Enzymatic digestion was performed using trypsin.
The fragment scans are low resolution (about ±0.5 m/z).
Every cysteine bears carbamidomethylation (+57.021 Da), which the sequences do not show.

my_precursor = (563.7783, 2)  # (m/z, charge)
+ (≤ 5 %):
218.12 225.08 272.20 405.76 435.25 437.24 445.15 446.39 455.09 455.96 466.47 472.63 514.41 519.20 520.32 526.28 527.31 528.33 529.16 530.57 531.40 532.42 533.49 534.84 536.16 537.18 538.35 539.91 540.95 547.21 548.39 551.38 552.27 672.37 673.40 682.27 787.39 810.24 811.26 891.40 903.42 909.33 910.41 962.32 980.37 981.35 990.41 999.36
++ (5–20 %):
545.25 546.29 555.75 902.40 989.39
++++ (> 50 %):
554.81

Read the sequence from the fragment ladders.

Precursor at m/z 563.7783 and 2+, hence neutral mass 1125.542 Da.

The y ions, taken from the C-terminus, build up from water plus a proton (19.018):
y? 672.37: +653.35 = a gap of unknown composition
y? 787.39: +115.02 = D
y? 902.40: +115.01 = D
y? 989.39: +86.99 = S
From the last y ion to the whole peptide (MH+): 137.16 = H

b fragments, read from the N-terminus, starting with one proton (1.007):
b2 225.08: +224.07 = a gap that could be H + S
b4 455.09: +230.01 = a gap that could be D + D, or E + T, or M + V
b? 810.24: +355.15 = a gap of unknown composition
b? 909.33: +99.09 = V
b? 980.37: +71.04 = A
Step from the final b ion to the whole peptide (MH+ - H2O): 128.17 = K/Q

So far the sequence reads HSDD{355.15}VA(K/Q), with masses in place of the unread parts.

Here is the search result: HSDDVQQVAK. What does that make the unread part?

The gap of 355.15 is VQQ, calculated 355.186.
Calculated mass 1125.541 Da; observed 1125.542 Da.

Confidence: 0.99
Peaks accounted for:
y6 672.37
y7 787.39
y8 902.40
y9 989.39
b2 225.08
b4 455.09
b7 810.24
b8 909.33
b9 980.37
b5-H2O 536.16
precursor-H2O^2 554.81
b4 13C 455.96
b5-H2O 13C 537.18
y6 13C 673.40
b7 13C 811.26
y8 13C 903.42
b8 13C 910.41
b9 13C 981.35
y9 13C 990.41